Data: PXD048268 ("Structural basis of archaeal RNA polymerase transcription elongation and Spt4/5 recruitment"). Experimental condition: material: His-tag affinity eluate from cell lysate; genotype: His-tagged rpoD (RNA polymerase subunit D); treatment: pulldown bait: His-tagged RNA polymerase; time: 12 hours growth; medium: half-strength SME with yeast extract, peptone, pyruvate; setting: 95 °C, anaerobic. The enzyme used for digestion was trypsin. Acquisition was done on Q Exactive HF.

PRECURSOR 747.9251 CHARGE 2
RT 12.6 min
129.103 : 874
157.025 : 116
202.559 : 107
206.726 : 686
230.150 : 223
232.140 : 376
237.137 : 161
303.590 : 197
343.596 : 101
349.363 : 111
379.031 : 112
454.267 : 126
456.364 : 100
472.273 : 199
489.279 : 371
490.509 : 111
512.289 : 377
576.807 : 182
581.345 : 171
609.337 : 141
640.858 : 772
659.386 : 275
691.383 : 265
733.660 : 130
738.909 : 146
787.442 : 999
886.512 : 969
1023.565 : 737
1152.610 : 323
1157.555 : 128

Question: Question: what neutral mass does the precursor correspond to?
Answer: The value is 1493.836 Da, the product of (m/z − 1.00728) and 2.

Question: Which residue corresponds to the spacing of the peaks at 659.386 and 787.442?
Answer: The gap equals 128.056 and corresponds to glutamine (Q), which has a residue mass of 128.059.

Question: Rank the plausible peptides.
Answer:
- LTKEHVQAVKEGR (prob. 99%)

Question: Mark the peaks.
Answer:
230.150: int TK
232.140: y2
237.137: int HV
454.267: b4-H2O
472.273: b4
489.279: y4
512.289: y9 2+
576.807: y10 2+
581.345: a5
609.337: b5
640.858: y11 2+
659.386: y6
691.383: y12 2+
787.442: y7
886.512: y8
1023.565: y9
1152.610: y10